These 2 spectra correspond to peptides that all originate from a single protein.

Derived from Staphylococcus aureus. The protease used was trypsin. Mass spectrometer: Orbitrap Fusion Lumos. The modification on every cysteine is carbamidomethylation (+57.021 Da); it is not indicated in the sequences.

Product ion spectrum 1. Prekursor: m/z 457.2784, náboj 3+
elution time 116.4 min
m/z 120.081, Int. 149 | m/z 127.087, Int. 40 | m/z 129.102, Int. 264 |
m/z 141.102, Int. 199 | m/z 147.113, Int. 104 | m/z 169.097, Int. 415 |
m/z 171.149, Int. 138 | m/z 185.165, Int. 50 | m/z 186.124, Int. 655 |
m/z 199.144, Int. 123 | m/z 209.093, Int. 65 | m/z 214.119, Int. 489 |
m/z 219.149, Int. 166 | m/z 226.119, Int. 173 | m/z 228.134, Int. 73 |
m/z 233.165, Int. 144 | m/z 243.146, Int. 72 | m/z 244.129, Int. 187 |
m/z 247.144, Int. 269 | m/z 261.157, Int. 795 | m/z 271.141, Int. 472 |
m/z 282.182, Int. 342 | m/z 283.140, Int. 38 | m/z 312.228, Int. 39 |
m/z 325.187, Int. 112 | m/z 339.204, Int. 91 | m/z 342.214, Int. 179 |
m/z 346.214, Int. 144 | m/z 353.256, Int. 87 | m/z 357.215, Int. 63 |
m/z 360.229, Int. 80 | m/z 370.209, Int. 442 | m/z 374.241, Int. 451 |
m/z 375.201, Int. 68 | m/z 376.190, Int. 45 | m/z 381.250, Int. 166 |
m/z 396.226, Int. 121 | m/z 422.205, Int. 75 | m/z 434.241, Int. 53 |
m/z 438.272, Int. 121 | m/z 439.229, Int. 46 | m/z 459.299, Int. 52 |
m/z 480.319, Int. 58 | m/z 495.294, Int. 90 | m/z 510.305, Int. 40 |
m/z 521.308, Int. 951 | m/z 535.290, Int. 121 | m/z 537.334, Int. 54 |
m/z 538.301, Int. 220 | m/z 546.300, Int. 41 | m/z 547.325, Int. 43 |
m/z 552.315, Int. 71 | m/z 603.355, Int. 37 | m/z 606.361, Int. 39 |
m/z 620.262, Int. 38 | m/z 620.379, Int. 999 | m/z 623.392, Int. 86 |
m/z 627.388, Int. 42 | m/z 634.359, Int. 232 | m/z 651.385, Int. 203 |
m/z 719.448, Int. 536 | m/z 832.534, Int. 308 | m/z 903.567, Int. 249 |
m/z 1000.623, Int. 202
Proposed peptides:
1. NVGVPALVVFLNK [99%]
Matched peaks: 620.379 (y(5)) | 521.308 (y(4)) | 261.157 (y(2)) | 186.124 (a(2)) | 719.448 (y(6)) | 214.119 (b(2)) | 271.141 (b(3)) | 374.241 (y(3)) | 370.209 (b(4)) | 169.097 (internal PA) | 282.182 (internal PAL) | 832.534 (y(7)) | 247.144 (internal VF) | 129.102 (y(1)-H2O) | 903.567 (y(8)) | 634.359 (b(7)-NH3) | 538.301 (b(6)) | 651.385 (b(7)) | 1000.623 (y(9)) | 141.102 (internal PA-CO) | 244.129 (y(2)-NH3) | 342.214 (a(4)) | 219.149 (internal VF-CO) | 381.250 (internal VPAL) | 120.081 (immonium F) | 346.214 (internal VVF) | 171.149 (internal VV-CO) | 199.144 (internal VV) | 325.187 (internal GVPA) | 147.113 (y(1)) | 623.392 (a(7)) | 360.229 (y(6)²⁺) | 228.134 (internal LN) | 243.146 (a(3)) | 375.201 (internal FLN) | 357.215 (y(3)-NH3) | 480.319 (internal PALVV) | 459.299 (internal LVVF) | 627.388 (internal PALVVF) | 510.305 (a(6)) | 312.228 (internal LVV) | 603.355 (y(5)-NH3)

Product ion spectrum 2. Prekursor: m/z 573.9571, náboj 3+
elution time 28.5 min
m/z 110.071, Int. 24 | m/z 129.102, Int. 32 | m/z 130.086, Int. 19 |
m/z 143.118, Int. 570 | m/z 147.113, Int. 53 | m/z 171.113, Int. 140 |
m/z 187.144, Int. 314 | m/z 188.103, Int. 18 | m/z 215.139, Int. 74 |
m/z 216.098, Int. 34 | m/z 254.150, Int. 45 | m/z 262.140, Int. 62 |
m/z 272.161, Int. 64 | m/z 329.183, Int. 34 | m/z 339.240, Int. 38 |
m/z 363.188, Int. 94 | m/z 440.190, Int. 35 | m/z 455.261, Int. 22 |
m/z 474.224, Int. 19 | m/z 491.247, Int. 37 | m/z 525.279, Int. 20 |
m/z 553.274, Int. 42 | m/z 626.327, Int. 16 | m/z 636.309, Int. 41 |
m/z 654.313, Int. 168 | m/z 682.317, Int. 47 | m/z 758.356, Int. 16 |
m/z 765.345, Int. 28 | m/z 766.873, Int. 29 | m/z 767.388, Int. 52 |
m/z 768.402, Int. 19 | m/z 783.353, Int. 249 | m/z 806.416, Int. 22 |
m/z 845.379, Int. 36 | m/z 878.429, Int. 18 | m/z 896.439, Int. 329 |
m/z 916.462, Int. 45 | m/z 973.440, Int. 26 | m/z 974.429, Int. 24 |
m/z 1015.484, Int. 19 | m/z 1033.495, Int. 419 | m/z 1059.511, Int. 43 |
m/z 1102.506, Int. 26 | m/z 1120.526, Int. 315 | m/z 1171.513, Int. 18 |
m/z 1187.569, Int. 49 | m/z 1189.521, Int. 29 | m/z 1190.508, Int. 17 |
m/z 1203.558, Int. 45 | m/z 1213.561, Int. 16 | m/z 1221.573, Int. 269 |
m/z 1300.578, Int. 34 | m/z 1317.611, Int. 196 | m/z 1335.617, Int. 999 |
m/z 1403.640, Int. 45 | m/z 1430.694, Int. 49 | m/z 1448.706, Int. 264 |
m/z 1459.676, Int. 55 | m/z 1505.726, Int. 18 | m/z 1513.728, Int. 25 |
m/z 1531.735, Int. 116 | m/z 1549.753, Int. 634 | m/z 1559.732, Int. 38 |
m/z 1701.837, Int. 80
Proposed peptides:
1. GITINTSHIEYQTDK [99%]
Matched peaks: 1335.617 (y(11)) | 1549.753 (y(13)) | 143.118 (a(2)) | 1033.495 (y(8)) | 896.439 (y(7)) | 1120.526 (y(9)) | 187.144 (internal IT-CO) | 1221.573 (y(10)) | 1448.706 (y(12)) | 783.353 (y(6)) | 1317.611 (y(11)-H2O) | 654.313 (y(5)) | 171.113 (b(2)) | 1531.735 (y(13)-H2O) | 363.188 (y(3)) | 215.139 (internal IT) | 272.161 (b(3)) | 262.140 (y(2)) | 147.113 (y(1)) | 1430.694 (y(12)-H2O) | 1203.558 (y(10)-H2O) | 254.150 (b(3)-H2O) | 491.247 (y(4)) | 440.190 (internal NTSH) | 329.183 (internal TIN) | 216.098 (internal NT) | 129.102 (y(1)-H2O) | 766.873 (y(13)-NH3²⁺) | 765.345 (y(6)-H2O) | 110.071 (immonium H) | 806.416 (b(8)-H2O) | 130.086 (y(1)-NH3) | 1015.484 (y(8)-H2O) | 474.224 (y(4)-NH3) | 188.103 (internal NT-CO) | 878.429 (y(7)-H2O)

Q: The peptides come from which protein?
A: Elongation factor Tu (tuf, P64028).

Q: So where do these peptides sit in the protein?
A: GITINTSHIEYQTDK (60-74), NVGVPALVVFLNK (125-137).

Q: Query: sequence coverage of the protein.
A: Coverage = 28/394 residues = 7%.